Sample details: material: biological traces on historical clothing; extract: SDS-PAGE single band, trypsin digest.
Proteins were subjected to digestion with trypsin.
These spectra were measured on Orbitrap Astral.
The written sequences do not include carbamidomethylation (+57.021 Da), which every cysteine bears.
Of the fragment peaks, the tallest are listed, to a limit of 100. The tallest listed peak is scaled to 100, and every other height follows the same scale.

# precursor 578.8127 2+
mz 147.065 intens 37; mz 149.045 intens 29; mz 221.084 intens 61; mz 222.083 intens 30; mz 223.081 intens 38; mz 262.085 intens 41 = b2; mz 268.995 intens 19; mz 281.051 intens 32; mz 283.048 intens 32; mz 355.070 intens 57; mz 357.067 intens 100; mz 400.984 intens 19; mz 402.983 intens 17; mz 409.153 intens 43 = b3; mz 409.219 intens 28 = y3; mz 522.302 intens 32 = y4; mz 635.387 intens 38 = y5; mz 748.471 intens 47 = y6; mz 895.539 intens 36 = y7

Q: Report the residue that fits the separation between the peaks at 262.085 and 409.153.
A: Here the gap is 147.068, a match for phenylalanine (F) with its residue mass of 147.068.

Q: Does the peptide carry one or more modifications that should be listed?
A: Yes, the peptide bears oxidation on M1.

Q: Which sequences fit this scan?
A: M[+15.9949]NFLLIFSR (0.99)

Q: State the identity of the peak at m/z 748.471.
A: The peak at m/z 748.471 is assigned to y6, which represents the last 6 residues (LLIFSR), charge 1+.

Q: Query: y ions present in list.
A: y3, y4, y5, y6 and y7.

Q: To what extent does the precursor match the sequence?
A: The calculated m/z equals 578.8128; accordingly, the error equals -0.2 ppm.

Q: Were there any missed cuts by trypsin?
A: It has none.